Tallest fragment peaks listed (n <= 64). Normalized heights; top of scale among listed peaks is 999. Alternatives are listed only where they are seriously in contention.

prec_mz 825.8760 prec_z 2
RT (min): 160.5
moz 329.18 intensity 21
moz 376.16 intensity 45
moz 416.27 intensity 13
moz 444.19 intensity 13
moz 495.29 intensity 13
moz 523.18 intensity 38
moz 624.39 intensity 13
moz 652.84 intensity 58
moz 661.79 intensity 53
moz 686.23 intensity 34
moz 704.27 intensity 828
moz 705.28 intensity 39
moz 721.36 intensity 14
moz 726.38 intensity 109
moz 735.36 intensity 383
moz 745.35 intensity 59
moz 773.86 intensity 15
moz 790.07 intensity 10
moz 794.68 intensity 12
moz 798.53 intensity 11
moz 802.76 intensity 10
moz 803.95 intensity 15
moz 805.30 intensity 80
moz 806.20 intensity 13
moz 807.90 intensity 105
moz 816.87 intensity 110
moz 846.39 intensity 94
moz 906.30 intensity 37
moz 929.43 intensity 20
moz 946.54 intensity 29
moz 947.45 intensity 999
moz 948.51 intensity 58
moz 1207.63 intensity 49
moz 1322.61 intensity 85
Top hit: [+229.1629]-GESGGQTTPYDFY
Estimated confidence: confident
Modified residues: a TMT 6/10/11-plex tag on the N-terminus; Calculated monoisotopic mass: 1649.7412 Da; Mass error: -2.3 ppm; Intensity explained: 73%; Backbone bonds with an ion: 5 of 12; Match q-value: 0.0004; Neutral mass: 1649.737 Da
Explained peaks: 329.18 y2 +FY | 444.19 y3 +D | 704.27 y5 +PY | 805.30 y6 +T | 906.30 y7 +T | 745.35 b6 | 846.39 b7 +T | 947.45 b8 +T | 1207.63 b10 +PY | 1322.61 b11 +D | 686.23 y5-H2O | 929.43 b8-H2O | 816.87 parent-H2O^2+ | 705.28 y5 isotope | 806.20 y6 isotope | 948.51 b8 isotope

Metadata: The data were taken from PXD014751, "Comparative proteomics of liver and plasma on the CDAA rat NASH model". Organism of origin: Rattus norvegicus. Recorded for this sample: strain: Han Wistar (RjHan:WI); time: 12 weeks on diet; diet: CDAA and CSAA animals mixed in one TMT plex. Digestion: trypsin. Precursors were fragmented using CID; instrument: Orbitrap Fusion Lumos. The fragment scans are low resolution (about ±0.5 m/z).